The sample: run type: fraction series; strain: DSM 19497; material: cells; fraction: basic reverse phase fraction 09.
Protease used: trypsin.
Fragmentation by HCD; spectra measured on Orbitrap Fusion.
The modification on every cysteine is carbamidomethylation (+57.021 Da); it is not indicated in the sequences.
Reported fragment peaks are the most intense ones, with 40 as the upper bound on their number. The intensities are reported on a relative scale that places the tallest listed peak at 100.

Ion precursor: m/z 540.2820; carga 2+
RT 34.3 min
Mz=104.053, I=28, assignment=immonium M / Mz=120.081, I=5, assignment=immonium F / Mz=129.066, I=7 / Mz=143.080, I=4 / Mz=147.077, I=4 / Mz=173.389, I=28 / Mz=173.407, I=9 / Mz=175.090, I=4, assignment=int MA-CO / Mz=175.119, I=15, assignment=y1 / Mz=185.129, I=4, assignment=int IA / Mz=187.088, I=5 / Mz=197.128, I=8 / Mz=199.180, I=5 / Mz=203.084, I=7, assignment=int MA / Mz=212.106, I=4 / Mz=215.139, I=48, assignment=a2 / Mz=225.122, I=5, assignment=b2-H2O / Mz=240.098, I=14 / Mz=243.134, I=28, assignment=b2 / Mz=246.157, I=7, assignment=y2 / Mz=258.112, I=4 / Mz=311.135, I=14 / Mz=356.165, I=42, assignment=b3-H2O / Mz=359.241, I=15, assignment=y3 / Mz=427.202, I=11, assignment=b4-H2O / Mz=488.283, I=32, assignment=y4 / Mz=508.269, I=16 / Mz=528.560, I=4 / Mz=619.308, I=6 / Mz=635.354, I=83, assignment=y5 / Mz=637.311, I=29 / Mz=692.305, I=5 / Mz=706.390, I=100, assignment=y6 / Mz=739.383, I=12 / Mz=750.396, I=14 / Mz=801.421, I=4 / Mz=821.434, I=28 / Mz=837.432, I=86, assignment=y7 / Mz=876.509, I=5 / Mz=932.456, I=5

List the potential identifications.
1) ELMAFEIAR | 0.99